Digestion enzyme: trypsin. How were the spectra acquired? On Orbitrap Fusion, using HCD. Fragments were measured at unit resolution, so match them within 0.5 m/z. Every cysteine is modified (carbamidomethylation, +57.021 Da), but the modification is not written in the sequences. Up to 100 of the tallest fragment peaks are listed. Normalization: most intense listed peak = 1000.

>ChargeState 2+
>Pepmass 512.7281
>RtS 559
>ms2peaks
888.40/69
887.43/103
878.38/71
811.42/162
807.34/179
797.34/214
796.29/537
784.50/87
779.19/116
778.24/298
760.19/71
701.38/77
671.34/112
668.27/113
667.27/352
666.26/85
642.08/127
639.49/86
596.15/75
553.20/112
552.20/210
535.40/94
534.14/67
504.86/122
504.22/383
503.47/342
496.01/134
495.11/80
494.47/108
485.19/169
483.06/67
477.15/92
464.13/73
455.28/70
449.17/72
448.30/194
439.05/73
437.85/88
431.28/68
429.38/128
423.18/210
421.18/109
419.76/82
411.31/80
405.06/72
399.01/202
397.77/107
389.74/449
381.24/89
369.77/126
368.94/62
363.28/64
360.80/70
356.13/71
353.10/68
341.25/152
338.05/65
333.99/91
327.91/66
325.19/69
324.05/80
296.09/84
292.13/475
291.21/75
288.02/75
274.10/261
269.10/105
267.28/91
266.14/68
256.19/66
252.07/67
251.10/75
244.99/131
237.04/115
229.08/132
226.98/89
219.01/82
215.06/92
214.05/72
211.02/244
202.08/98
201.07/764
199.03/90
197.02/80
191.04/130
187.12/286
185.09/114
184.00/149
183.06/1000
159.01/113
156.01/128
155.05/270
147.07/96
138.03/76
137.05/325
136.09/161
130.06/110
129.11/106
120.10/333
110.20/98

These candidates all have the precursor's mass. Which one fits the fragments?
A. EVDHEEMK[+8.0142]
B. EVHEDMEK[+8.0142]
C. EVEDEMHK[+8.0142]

C = EVEDEMHK[+8.0142].

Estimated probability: 99%
Labelled peaks: 155.05 -> y1 | 292.13 -> y2 | 423.18 -> y3 | 552.20 -> y4 | 667.27 -> y5 | 796.29 -> y6 | 448.30 -> y7++ | 229.08 -> b2 | 137.05 -> y1-H2O | 274.10 -> y2-H2O | 534.14 -> y4-H2O | 778.24 -> y6-H2O | 389.74 -> y6-H2O++ | 878.38 -> y7-NH3 | 211.02 -> b2-H2O | 201.07 -> a2 | 503.47 -> precursor-H2O++ | 668.27 -> y5 13C | 779.19 -> y6-H2O 13C | 797.34 -> y6 13C